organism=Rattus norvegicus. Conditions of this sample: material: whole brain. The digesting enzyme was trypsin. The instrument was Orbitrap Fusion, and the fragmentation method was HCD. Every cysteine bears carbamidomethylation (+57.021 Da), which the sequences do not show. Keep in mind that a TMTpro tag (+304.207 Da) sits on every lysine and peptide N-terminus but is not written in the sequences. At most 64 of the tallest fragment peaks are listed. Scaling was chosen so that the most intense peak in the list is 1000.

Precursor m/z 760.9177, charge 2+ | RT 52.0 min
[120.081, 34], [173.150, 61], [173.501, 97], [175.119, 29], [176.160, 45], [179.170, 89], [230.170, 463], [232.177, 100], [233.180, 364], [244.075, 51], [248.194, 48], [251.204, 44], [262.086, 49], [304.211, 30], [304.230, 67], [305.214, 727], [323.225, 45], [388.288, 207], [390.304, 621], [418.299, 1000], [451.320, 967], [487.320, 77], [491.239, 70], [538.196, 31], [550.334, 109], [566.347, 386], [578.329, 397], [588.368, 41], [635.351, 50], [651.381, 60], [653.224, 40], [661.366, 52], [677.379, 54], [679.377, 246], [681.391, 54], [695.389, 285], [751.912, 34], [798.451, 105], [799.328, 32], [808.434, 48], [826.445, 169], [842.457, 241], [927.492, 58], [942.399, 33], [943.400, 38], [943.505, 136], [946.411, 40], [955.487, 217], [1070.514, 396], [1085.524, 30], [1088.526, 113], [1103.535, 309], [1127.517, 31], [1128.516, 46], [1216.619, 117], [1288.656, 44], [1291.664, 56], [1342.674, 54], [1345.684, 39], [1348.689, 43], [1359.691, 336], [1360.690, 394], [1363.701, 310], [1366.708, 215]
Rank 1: ICTFEDK
Confidence: very high, 99%
Mods: only the fixed ones
Calculated monoisotopic mass: 1519.8202 Da
Share of listed intensity explained: 63%
Cleavages seen: 6 of 6
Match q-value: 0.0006
Protein's organism: Rattus norvegicus
Residues the ladder does not order: none
Fragment assignments:
  451.320 y1 +K
  566.347 y2 +D
  695.389 y3 +E
  842.457 y4 +F
  943.505 y5 +T
  1103.535 y6 +C
  418.299 b1 +I
  578.329 b2 +C
  679.377 b3 +T
  826.445 b4 +F
  955.487 b5 +E
  1070.514 b6 +D
  677.379 y3-H2O
  1085.524 y6-H2O
  661.366 b3-H2O
  808.434 b4-H2O
  390.304 a1
  550.334 a2
  651.381 a3
  798.451 a4
  927.492 a5
  751.912 p-H2O²⁺
  244.075 int. CT-H2O
  262.086 int. CT
  538.196 int. CTFE
  120.081 Imm-F
  305.214 cleaved tag